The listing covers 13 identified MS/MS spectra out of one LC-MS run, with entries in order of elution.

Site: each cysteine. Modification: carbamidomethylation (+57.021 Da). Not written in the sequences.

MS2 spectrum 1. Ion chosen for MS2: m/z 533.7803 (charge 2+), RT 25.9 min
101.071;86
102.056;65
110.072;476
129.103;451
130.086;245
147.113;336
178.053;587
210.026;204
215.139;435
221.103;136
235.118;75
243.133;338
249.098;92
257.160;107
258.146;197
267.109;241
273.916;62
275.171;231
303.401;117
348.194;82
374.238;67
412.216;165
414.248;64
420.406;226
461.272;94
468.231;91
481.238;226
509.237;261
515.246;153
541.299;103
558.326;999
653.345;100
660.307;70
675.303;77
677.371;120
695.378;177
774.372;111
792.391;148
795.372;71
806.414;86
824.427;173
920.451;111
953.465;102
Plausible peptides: {"LEEHPSVQK": "99%"}
Calculated monoisotopic mass: 1065.5455 Da | Bond coverage: 8 of 8
What each peak is: 558.326 = y5; 110.072 = imm. H; 129.103 = y1-H2O; 215.139 = a2; 243.133 = b2; 147.113 = y1; 509.237 = b4; 130.086 = y1-NH3; 267.109 = int. EH; 275.171 = y2; 481.238 = a4; 258.146 = y2-NH3; 695.378 = y6; 824.427 = y7; 412.216 = int. PSVQ; 792.391 = b7; 677.371 = y6-H2O; 774.372 = b7-H2O; 920.451 = b8; 257.160 = y2-H2O; 541.299 = y5-NH3; 953.465 = y8; 461.272 = y4; 249.098 = int. EH-H2O; 468.231 = y8-H2O^2+; 806.414 = y7-H2O; 101.071 = imm. Q; 348.194 = y6^2+; 675.303 = b6-H2O; 235.118 = int. HP; 374.238 = y3; 102.056 = imm. E

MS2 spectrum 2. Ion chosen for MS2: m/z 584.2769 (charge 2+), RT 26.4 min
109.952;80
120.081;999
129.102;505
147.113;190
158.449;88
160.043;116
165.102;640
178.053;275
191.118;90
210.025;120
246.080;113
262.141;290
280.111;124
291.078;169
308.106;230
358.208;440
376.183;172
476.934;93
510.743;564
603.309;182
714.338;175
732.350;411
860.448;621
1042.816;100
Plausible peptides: {"FCKENINDK": "99%"}
Calculated monoisotopic mass: 1166.5390 Da | Bond coverage: 7 of 8
What each peak is: 120.081 = imm. F; 860.448 = y7; 510.743 = y8^2+; 129.102 = y1-H2O; 732.350 = y6; 262.141 = y2; 308.106 = b2; 147.113 = y1; 603.309 = y5; 714.338 = y6-H2O; 376.183 = y3; 280.111 = a2

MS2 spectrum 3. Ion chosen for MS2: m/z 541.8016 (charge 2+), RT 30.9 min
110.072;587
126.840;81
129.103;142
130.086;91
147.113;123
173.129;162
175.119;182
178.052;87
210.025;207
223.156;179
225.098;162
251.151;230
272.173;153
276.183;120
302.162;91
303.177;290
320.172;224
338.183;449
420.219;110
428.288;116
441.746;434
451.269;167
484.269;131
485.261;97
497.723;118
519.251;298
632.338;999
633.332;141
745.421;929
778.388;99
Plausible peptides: {"LSHLLSEQR": "99%"}
Calculated monoisotopic mass: 1081.5880 Da | Bond coverage: 7 of 8
What each peak is: 632.338 = y5; 745.421 = y6; 110.072 = imm. H; 338.183 = b3; 441.746 = y7^2+; 519.251 = y4; 303.177 = y2; 251.151 = int. HL; 320.172 = b3-H2O; 175.119 = y1; 223.156 = int. HL-CO; 451.269 = b4; 225.098 = int. SH; 173.129 = a2; 485.261 = y8^2+

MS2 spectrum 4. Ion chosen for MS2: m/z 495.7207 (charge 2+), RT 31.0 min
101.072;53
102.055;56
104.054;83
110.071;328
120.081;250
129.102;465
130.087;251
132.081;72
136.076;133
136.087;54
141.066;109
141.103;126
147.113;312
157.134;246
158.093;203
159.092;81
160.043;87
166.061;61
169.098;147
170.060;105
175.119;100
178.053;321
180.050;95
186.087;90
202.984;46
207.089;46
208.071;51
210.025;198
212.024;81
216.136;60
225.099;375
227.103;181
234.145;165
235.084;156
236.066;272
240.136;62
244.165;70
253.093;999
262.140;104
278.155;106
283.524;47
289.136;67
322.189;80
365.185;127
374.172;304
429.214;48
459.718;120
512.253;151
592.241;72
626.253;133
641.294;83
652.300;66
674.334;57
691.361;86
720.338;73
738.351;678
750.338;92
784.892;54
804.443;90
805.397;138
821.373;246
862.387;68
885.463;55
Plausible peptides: {"DHPEFMSK": "99%"}
Calculated monoisotopic mass: 989.4277 Da | Bond coverage: 6 of 7
What each peak is: 253.093 = b2; 738.351 = y6; 129.102 = y1-H2O; 225.099 = a2; 110.071 = imm. H; 147.113 = y1; 374.172 = int. PEF; 130.087 = y1-NH3; 120.081 = imm. F; 227.103 = int. PE; 234.145 = y2; 235.084 = b2-H2O; 512.253 = y4; 626.253 = b5; 365.185 = y3; 104.054 = imm. M; 641.294 = y5; 720.338 = y6-H2O; 592.241 = int. PEFMS; 216.136 = y2-H2O; 102.055 = imm. E

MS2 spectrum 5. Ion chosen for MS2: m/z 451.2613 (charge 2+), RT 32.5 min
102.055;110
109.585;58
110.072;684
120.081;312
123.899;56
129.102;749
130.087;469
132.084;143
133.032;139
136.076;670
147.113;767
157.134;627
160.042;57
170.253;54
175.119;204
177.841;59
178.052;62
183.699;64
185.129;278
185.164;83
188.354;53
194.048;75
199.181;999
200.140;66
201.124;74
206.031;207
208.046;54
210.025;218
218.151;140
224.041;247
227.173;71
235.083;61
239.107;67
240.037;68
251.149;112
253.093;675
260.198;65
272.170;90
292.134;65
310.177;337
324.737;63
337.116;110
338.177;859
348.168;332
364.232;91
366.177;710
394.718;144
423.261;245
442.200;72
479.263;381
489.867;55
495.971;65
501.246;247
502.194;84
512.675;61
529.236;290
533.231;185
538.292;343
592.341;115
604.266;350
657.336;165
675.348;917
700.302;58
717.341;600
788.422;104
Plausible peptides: {"LIHDIYK": "99%"}
Calculated monoisotopic mass: 900.5069 Da | Bond coverage: 6 of 6
What each peak is: 199.181 = a2; 675.348 = y5; 338.177 = y5^2+; 147.113 = y1; 129.102 = y1-H2O; 366.177 = int. IHD; 110.072 = imm. H; 253.093 = int. HD; 136.076 = imm. Y; 130.087 = y1-NH3; 479.263 = b4; 538.292 = y4; 310.177 = y2; 423.261 = y3; 657.336 = y5-H2O; 394.718 = y6^2+; 592.341 = b5; 251.149 = int. IH; 788.422 = y6; 364.232 = b3; 227.173 = b2

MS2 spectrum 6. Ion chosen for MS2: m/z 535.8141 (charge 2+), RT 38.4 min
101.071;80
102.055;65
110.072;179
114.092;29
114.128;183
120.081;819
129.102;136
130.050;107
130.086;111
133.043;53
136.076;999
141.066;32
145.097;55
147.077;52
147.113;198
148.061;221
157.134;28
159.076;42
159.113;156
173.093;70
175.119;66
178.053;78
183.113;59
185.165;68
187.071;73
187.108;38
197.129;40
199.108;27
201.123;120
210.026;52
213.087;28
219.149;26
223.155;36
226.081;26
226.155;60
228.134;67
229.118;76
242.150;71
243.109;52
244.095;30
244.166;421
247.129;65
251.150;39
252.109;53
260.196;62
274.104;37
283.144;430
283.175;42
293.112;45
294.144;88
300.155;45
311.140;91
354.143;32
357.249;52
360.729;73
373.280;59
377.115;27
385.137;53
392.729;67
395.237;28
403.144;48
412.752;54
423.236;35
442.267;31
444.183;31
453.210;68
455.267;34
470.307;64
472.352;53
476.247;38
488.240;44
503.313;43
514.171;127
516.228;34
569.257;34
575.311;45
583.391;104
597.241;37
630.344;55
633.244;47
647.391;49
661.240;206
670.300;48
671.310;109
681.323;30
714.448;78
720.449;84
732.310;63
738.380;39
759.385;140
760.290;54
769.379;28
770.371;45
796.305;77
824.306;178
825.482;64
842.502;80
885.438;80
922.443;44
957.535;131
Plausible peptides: {"LDQNQVLIK": "90%"}
Calculated monoisotopic mass: 1069.6132 Da | Bond coverage: 7 of 8
What each peak is: 147.113 = y1; 129.102 = y1-H2O; 957.535 = y8; 201.123 = a2; 130.086 = y1-NH3; 842.502 = y7; 101.071 = imm. Q; 714.448 = y6; 229.118 = b2; 453.210 = b4-H2O; 825.482 = y7-NH3; 260.196 = y2; 373.280 = y3; 472.352 = y4; 681.323 = b6-NH3

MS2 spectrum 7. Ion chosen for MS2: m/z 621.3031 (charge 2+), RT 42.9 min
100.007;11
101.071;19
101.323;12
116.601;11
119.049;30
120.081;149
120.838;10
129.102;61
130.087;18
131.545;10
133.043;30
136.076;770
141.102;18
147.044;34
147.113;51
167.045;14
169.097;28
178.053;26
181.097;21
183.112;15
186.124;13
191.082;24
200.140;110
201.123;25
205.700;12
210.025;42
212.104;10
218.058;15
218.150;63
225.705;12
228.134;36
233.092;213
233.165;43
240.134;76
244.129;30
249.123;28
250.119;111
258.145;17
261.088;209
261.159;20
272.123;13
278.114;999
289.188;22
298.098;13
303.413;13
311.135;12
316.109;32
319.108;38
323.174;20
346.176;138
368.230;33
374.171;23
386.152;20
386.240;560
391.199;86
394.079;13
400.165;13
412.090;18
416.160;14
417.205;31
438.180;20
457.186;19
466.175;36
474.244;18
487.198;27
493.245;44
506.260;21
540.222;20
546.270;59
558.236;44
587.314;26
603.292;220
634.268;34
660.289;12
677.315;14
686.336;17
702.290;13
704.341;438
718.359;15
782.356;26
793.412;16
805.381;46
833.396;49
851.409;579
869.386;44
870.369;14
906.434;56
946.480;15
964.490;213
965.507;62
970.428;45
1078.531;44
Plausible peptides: {"YNIFTGCPAAK": "99%"}
Calculated monoisotopic mass: 1240.5910 Da | Bond coverage: 10 of 10
What each peak is: 278.114 = b2; 136.076 = imm. Y; 851.409 = y8; 386.240 = y4; 704.341 = y7; 603.292 = y6; 964.490 = y9; 261.088 = b2-NH3; 120.081 = imm. F; 250.119 = a2; 200.140 = y2-H2O; 391.199 = b3; 240.134 = int. PAA; 218.150 = y2; 129.102 = y1-H2O; 546.270 = y5; 147.113 = y1; 833.396 = y8-H2O; 1078.531 = y10; 233.165 = int. IF-CO; 319.108 = int. TGC; 466.175 = int. FTGC; 228.134 = int. NI; 368.230 = y4-H2O; 417.205 = y8-H2O^2+; 133.043 = imm. C(cam); 249.123 = int. FT; 169.097 = int. PA; 201.123 = y2-NH3; 374.171 = b3-NH3; 289.188 = y3; 386.152 = int. GCPA; 261.159 = int. IF; 130.087 = y1-NH3; 141.102 = int. PA-CO; 686.336 = y7-H2O; 218.058 = int. GC; 946.480 = y9-H2O; 416.160 = int. TGCP; 400.165 = int. CPAA

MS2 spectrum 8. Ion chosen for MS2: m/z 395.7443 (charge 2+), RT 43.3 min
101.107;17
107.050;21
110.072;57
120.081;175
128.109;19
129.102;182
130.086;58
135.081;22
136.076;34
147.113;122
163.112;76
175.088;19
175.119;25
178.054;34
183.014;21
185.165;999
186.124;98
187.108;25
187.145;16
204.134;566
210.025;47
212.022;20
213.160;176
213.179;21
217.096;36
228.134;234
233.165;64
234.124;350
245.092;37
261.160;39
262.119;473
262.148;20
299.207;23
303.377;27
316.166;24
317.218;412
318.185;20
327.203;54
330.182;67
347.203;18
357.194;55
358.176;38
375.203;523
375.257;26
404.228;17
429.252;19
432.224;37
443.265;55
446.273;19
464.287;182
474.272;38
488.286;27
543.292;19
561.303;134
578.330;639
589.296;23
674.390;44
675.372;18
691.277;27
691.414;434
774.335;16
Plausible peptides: {"VLNFIGK": "98%"}
Calculated monoisotopic mass: 789.4749 Da | Bond coverage: 6 of 6
What each peak is: 185.165 = a2; 578.330 = y5; 204.134 = y2; 375.203 = int. LNF; 262.119 = int. NF; 691.414 = y6; 317.218 = y3; 234.124 = int. NF-CO; 228.134 = int. LN; 464.287 = y4; 129.102 = y1-H2O; 213.160 = b2; 120.081 = imm. F; 561.303 = y5-NH3; 147.113 = y1; 186.124 = y2-H2O; 233.165 = int. FI-CO; 130.086 = y1-NH3; 327.203 = b3; 674.390 = y6-NH3; 261.160 = int. FI; 474.272 = b4; 432.224 = int. NFIG; 488.286 = int. LNFI; 187.108 = y2-NH3; 299.207 = a3; 101.107 = imm. K

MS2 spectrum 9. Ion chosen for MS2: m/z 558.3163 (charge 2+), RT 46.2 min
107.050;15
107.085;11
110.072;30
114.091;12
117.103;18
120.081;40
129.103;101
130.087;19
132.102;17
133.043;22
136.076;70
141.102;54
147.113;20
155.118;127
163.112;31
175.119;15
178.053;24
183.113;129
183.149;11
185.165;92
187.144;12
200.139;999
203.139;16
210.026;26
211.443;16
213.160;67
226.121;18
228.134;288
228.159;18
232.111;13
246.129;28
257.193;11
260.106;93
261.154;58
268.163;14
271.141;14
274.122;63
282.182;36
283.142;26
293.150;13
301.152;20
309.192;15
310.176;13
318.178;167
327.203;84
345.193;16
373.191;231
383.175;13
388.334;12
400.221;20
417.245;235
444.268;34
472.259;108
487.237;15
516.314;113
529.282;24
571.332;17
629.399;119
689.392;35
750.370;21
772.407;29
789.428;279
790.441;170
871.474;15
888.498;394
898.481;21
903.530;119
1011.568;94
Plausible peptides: {"NIVCLVVGNK": "99%"}
Calculated monoisotopic mass: 1114.6169 Da | Bond coverage: 8 of 9
What each peak is: 200.139 = a2; 888.498 = y8; 228.134 = b2; 789.428 = y7; 417.245 = y4; 373.191 = int. IVC; 318.178 = y3; 629.399 = y6; 516.314 = y5; 472.259 = int. VCLV; 129.103 = y1-H2O; 260.106 = int. VC; 185.165 = int. IV-CO; 327.203 = b3; 213.160 = int. IV; 274.122 = int. CL; 261.154 = y2; 772.407 = y7-NH3; 246.129 = int. CL-CO; 133.043 = imm. C(cam); 400.221 = y4-NH3; 147.113 = y1; 301.152 = y3-NH3; 130.087 = y1-NH3; 487.237 = b4; 871.474 = y8-NH3; 309.192 = b3-H2O; 271.141 = int. VGN; 232.111 = int. VC-CO; 310.176 = b3-NH3

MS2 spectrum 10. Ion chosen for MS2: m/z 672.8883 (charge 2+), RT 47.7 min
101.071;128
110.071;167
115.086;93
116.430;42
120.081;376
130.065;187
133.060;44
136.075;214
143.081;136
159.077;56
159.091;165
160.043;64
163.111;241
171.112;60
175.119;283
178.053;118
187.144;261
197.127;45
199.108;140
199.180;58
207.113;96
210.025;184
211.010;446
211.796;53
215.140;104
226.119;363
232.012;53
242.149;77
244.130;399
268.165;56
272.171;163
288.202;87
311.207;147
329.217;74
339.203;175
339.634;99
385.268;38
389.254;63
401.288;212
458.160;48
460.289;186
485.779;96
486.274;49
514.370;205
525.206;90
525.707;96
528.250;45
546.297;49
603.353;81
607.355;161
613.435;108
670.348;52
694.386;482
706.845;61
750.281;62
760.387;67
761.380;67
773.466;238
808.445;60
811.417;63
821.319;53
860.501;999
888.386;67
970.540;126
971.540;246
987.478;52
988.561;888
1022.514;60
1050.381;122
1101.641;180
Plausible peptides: {"AATLQSCVIIIR": "99%"}
Calculated monoisotopic mass: 1343.7595 Da | Bond coverage: 10 of 11
What each peak is: 860.501 = y7; 988.561 = y8; 244.130 = b3; 226.119 = b3-H2O; 175.119 = y1; 187.144 = int. TL-CO; 971.540 = y8-NH3; 773.466 = y6; 401.288 = y3; 514.370 = y4; 1101.641 = y9; 339.203 = b4-H2O; 143.081 = b2; 101.071 = imm. Q; 970.540 = y8-H2O; 613.435 = y5; 215.140 = int. TL; 485.779 = y8-H2O^2+; 115.086 = a2; 288.202 = y2; 242.149 = int. LQ; 486.274 = y8-NH3^2+; 197.127 = int. TL-H2O

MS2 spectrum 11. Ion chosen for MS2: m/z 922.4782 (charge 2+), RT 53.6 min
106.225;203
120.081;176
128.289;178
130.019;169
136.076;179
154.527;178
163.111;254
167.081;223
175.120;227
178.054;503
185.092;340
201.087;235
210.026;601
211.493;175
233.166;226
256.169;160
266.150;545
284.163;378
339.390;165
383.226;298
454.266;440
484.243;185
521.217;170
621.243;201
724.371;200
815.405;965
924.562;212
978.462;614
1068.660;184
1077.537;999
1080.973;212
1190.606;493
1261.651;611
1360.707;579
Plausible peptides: {"AEPSVVAIVYPFTADHK": "90%"}
Calculated monoisotopic mass: 1842.9516 Da | Bond coverage: 7 of 16
What each peak is: 1077.537 = y9; 815.405 = y7; 978.462 = y8; 1261.651 = y11; 1360.707 = y12; 1190.606 = y10; 454.266 = int. PSVVA; 185.092 = int. PS; 383.226 = int. PSVV; 201.087 = b2; 167.081 = int. PS-H2O; 484.243 = b5; 136.076 = imm. Y; 120.081 = imm. F

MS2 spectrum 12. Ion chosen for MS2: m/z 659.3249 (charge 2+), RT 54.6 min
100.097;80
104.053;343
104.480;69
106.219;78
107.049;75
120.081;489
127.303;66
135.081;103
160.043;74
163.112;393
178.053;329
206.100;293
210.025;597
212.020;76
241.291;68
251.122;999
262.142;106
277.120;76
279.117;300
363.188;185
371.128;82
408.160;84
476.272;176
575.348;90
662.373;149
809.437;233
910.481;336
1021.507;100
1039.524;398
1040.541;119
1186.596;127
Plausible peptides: {"MFETFSVLTDK": "99%"}
Calculated monoisotopic mass: 1316.6322 Da | Bond coverage: 9 of 10
What each peak is: 251.122 = a2; 120.081 = imm. F; 1039.524 = y9; 104.053 = imm. M; 910.481 = y8; 279.117 = b2; 809.437 = y7; 363.188 = y3; 476.272 = y4; 662.373 = y6; 1186.596 = y10; 262.142 = y2; 1021.507 = y9-H2O; 575.348 = y5; 408.160 = b3; 277.120 = int. FE

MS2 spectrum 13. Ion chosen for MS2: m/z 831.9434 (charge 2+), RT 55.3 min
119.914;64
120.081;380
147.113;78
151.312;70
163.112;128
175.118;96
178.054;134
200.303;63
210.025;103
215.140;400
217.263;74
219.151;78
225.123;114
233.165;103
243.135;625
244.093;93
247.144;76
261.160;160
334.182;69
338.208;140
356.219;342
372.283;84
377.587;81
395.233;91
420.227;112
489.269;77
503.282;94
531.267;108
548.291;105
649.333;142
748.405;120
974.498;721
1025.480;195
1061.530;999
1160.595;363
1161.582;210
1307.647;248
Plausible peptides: {"ELLFVSPEVTQCIK": "99%"}
Calculated monoisotopic mass: 1661.8698 Da | Bond coverage: 10 of 13
What each peak is: 1061.530 = y9; 974.498 = y8; 243.135 = b2; 215.140 = a2; 120.081 = imm. F; 1160.595 = y10; 356.219 = b3; 261.160 = int. LF; 649.333 = y5; 338.208 = b3-H2O; 748.405 = y6; 225.123 = b2-H2O; 420.227 = y3; 531.267 = y9^2+; 548.291 = y4; 233.165 = int. LF-CO; 503.282 = b4; 219.151 = int. FV-CO; 147.113 = y1; 247.144 = int. FV

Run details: The protein sample was treated with trypsin for digestion. Spectra were acquired by HCD fragmentation; the instrument was Q Exactive.